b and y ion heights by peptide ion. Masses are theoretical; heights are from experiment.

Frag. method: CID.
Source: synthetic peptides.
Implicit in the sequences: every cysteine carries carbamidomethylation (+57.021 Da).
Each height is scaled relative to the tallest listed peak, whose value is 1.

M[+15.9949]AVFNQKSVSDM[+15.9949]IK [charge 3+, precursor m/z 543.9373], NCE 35
219.080 [0.094](b2) 318.148 [0.151](b3) 398.199 [0.076](y7^2+)
407.232 [0.057](y3) 461.726 [0.019](b8^2+) 462.247 [0.038](y8^2+)
465.217 [0.038](b4) 511.260 [0.038](b9^2+) 526.276 [0.113](y9^2+)
583.298 [0.132](y10^2+) 609.291 [0.208](y5) 612.290 [0.019](b11^2+)
656.832 [1.000](y11^2+) 685.808 [0.019](b12^2+) 706.366 [0.812](y12^2+)
707.318 [0.208](b6) 708.360 [0.094](y6) 741.885 [0.208](y13^2+)
795.392 [0.132](y7)

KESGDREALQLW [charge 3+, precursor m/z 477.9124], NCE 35
205.097 [0.120](y1) 318.181 [0.060](y2) 493.749 [0.040](b9^2+)
557.778 [0.220](b10^2+) 614.320 [1.000](b11^2+)

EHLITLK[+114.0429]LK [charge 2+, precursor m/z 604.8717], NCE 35
260.197 [0.080](y2) 267.109 [0.280](b2) 380.193 [0.490](b3)
475.277 [0.260](b7^2+) 493.277 [0.160](b4) 502.335 [0.240](y3)
531.819 [0.010](b8^2+) 540.350 [0.150](y8^2+) 594.325 [0.050](b5)
615.419 [0.220](y4) 707.409 [0.070](b6) 716.466 [1.000](y5)
829.551 [0.700](y6) 942.635 [0.750](y7) 949.547 [0.050](b7)
1062.631 [0.070](b8)

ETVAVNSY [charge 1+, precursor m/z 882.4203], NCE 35
269.113 [0.020](y2) 330.166 [0.050](b3) 383.156 [0.540](y3)
401.203 [0.180](b4) 482.225 [1.000](y4) 500.271 [0.590](b5)
553.262 [0.250](y5) 614.314 [0.270](b6) 652.330 [0.150](y6)
701.346 [0.500](b7) 753.378 [0.010](y7)

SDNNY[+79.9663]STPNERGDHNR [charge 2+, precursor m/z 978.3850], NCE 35
289.162 [0.060](y2) 426.221 [0.650](y3) 431.152 [0.010](b4)
541.248 [0.020](y4) 547.758 [0.080](y9^2+) 598.269 [0.110](y5)
641.798 [0.100](y11^2+) 761.214 [0.020](b6) 763.313 [0.060](y12^2+)
877.356 [1.000](y14^2+) 997.456 [0.050](y8) 1073.357 [0.010](b9)
1094.509 [0.140](y9) 1195.556 [0.020](y10) 1202.400 [0.040](b10)
1358.501 [0.050](b11) 1415.522 [0.020](b12) 1530.549 [0.620](b13)
1667.608 [0.040](b14) 1781.651 [0.100](b15)

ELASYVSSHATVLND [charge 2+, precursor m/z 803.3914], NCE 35
248.088 [0.040](y2) 361.172 [0.340](y3) 385.196 [0.010](y7^2+)
428.712 [0.020](y8^2+) 460.240 [0.050](y4) 472.228 [0.020](y9^2+)
523.251 [0.020](b10^2+) 561.288 [0.010](y5) 573.775 [0.020](b11^2+)
603.293 [0.010](y11^2+) 623.309 [0.090](b12^2+) 632.325 [0.010](y6)
646.810 [0.020](y12^2+) 663.335 [0.050](b6) 679.851 [0.160](b13^2+)
736.873 [0.250](b14^2+) 750.367 [0.020](b7) 769.384 [0.030](y7)
856.416 [0.020](y8) 943.448 [0.050](y9) 974.458 [0.020](b9)
1042.516 [0.040](y10) 1045.495 [0.030](b10) 1146.543 [0.170](b11)
1205.580 [0.010](y11) 1245.611 [1.000](b12) 1292.612 [0.010](y12)
1358.695 [0.170](b13)

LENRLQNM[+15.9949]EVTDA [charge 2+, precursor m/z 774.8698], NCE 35
306.130 [0.210](y3) 405.198 [0.040](y4) 513.278 [0.040](b4)
534.241 [0.070](y5) 572.774 [0.110](b9^2+) 622.309 [0.680](b10^2+)
626.362 [0.110](b5) 672.832 [0.860](b11^2+) 681.276 [0.050](y6)
730.346 [1.000](b12^2+) 754.421 [0.250](b6) 795.319 [0.150](y7)
868.464 [0.080](b7) 923.378 [0.080](y8) 1015.499 [0.140](b8)
1036.462 [0.030](y9) 1144.542 [0.130](b9) 1243.610 [0.660](b10)
1306.606 [0.010](y11) 1344.658 [0.030](b11)

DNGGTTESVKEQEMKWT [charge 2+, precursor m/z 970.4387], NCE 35
306.145 [0.030](y2) 434.240 [0.060](y3) 445.168 [0.020](b5)
495.230 [0.010](b10^2+) 546.215 [0.010](b6) 565.280 [0.080](y4)
623.781 [0.020](b12^2+) 675.258 [0.030](b7) 688.302 [0.050](b13^2+)
694.323 [0.040](y5) 748.359 [0.020](y12^2+) 753.822 [0.070](b14^2+)
762.290 [0.020](b8) 798.882 [0.030](y13^2+) 817.870 [0.110](b15^2+)
822.381 [0.040](y6) 827.393 [0.060](y14^2+) 855.904 [0.110](y15^2+)
861.358 [0.040](b9) 910.910 [1.000](b16^2+) 912.925 [0.630](y16^2+)
951.424 [0.060](y7) 989.453 [0.010](b10) 1079.519 [0.120](y8)
1118.496 [0.070](b11) 1178.587 [0.030](y9) 1246.555 [0.080](b12)
1265.620 [0.110](y10) 1375.597 [0.130](b13) 1394.662 [0.030](y11)
1495.710 [0.030](y12) 1506.638 [0.160](b14) 1634.733 [0.070](b15)

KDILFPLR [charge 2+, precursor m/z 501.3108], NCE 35
175.119 [0.200](y1) 235.652 [0.020](b4^2+) 244.129 [0.210](b2)
266.666 [0.030](y4^2+) 288.203 [0.150](y2) 309.186 [0.020](b5^2+)
323.208 [0.030](y5^2+) 357.213 [0.200](b3) 379.750 [0.090](y6^2+)
385.256 [0.490](y3) 414.255 [0.110](b7^2+) 437.263 [0.240](y7^2+)
470.297 [0.310](b4) 532.324 [0.690](y4) 617.366 [0.220](b5)
645.408 [0.640](y5) 714.419 [0.080](b6) 758.492 [0.590](y6)
827.503 [0.110](b7) 873.519 [1.000](y7)

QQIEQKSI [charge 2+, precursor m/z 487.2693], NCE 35
219.134 [0.280](y2) 257.124 [0.140](b2) 347.229 [1.000](y3)
359.211 [0.200](y6^2+) 370.208 [0.090](b3) 378.206 [0.140](b6^2+)
421.722 [0.270](b7^2+) 423.240 [0.070](y7^2+) 475.287 [0.520](y4)
499.251 [0.080](b4) 604.330 [0.720](y5) 627.310 [0.060](b5)
717.414 [0.380](y6) 755.405 [0.160](b6) 842.437 [0.020](b7)

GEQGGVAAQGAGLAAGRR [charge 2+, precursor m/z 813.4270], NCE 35
315.130 [0.020](b3) 372.151 [0.010](b4) 414.744 [0.010](y9^2+)
429.173 [0.010](b5) 459.279 [0.010](y4) 478.773 [0.020](y10^2+)
514.291 [0.060](y11^2+) 528.241 [0.020](b6) 530.316 [0.020](y5)
549.810 [0.050](y12^2+) 599.278 [0.070](b7) 627.855 [0.080](y14^2+)
643.400 [0.020](y6) 656.366 [0.080](y15^2+) 670.315 [0.040](b8)
700.421 [0.040](y7) 720.395 [1.000](y16^2+) 726.371 [0.020](b17^2+)
771.458 [0.030](y8) 784.916 [0.050](y17^2+) 798.374 [0.040](b9)
828.480 [0.040](y9) 855.396 [0.020](b10) 926.433 [0.020](b11)
956.538 [0.020](y10) 1027.576 [0.040](y11) 1096.538 [0.030](b13)
1098.613 [0.050](y12) 1167.575 [0.010](b14) 1238.612 [0.030](b15)
1295.634 [0.040](b16) 1451.735 [0.160](b17)